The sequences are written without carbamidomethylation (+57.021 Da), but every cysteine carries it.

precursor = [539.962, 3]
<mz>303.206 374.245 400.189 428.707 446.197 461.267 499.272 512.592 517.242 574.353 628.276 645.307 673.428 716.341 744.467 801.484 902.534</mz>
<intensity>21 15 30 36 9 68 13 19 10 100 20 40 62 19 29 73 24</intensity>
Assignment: NAM[Oxidation]LAGAATGAVLSAVGK
Reliability: very strong
PTMs: oxidation on M3; Elemental formula: C68H120N20O23S; Matched intensity: 82%; Species: Arabidopsis thaliana; Precursor neutral mass: 1616.864 Da; Residues the ladder does not order: N1-A5, G6-A7, V16-K18
Peak labels: y3 (303.206) | y4 (374.245) | y5 (461.267) | b5 (517.242) | y6 (574.353) | b7-NH3 (628.276) | b7 (645.307) | y7 (673.428) | b8 (716.341) | y8 (744.467) | y9 (801.484) | y10 (902.534)

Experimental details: The sample was obtained from Arabidopsis thaliana. Sample conditions: strain: Col-0; time: 2.5 weeks growth; medium: soil, 16 hour photoperiod. The peptides come from proteins digested with trypsin. Tandem mass spectra were obtained on Q Exactive.